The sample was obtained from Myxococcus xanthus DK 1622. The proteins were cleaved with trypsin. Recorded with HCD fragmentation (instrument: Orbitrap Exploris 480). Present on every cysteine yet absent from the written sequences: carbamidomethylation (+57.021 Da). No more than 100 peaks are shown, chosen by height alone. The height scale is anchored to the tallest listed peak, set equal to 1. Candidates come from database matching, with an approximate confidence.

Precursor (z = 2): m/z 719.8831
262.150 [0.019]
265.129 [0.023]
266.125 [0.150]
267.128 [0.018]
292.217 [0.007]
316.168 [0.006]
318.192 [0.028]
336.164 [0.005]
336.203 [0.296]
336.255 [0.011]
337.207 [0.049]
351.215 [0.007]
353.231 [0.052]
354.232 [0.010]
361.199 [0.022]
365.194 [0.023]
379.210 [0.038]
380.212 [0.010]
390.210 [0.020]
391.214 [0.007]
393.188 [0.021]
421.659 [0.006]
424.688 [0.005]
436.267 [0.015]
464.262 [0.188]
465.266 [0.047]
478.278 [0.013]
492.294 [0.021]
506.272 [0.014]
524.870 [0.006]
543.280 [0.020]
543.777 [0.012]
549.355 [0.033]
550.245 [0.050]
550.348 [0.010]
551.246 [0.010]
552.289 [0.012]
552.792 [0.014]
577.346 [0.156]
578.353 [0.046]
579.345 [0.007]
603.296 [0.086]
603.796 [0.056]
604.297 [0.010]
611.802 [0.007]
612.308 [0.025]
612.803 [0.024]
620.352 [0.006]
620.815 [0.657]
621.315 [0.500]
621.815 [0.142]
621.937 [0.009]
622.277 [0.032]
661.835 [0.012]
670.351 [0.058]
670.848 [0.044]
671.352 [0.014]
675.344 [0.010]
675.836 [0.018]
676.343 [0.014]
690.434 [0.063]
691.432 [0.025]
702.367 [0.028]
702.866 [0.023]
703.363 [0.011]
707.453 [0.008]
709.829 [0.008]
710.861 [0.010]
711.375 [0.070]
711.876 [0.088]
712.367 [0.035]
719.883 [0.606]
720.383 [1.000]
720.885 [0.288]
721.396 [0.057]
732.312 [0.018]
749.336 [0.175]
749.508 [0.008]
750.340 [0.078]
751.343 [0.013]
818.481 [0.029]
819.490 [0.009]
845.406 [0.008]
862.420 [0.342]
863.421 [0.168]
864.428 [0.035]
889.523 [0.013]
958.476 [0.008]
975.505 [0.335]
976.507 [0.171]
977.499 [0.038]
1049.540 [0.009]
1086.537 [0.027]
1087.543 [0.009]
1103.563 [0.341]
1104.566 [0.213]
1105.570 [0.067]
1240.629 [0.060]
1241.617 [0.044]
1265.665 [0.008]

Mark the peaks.
262.15 y2 +SR
390.21 y3 +Q
550.25 y4 +C
749.34 y6 +QA
862.42 y7 +I
975.51 y8 +I
1103.56 y9 +Q
552.29 y9^2
1240.63 y10 +H
620.82 y10^2
670.35 y11^2 +V
336.20 b3 +VVH
464.26 b4 +Q
577.35 b5 +I
690.43 b6 +I
818.48 b7 +Q
889.52 b8 +A
732.31 y6-17
958.48 y8-17
1086.54 y9-17
543.28 y9-18^2
611.80 y10-18^2
612.31 y10-17^2
661.84 y11-17^2
318.19 b3-18
436.27 b8-18^2
549.36 a5
711.38 precursor-17^2
719.88 precursor^2
266.13 HQ internal
365.19 VHQ internal
379.21 HQI internal
478.28 VHQI internal
492.29 HQII internal
267.13 HQ internal M+1
337.21 b3 M+1
380.21 HQI internal M+1
391.21 y3 M+1
465.27 b4 M+1
543.78 y9-18^2 M+1
551.25 y4 M+1
552.79 y9^2 M+1
578.35 b5 M+1
621.32 y10^2 M+1
621.82 y10^2 M+2
670.85 y11^2 M+1
671.35 y11^2 M+2
691.43 b6 M+1
711.88 precursor-17^2 M+1
720.38 precursor^2 M+1
720.89 precursor^2 M+2
750.34 y6 M+1
751.34 y6 M+2
819.49 b7 M+1
863.42 y7 M+1
864.43 y7 M+2
976.51 y8 M+1
1087.54 y9-17 M+1
1104.57 y9 M+1
1105.57 y9 M+2

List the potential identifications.
VVHQIIQACQSR
Conf.: 0.99
Runners-up: none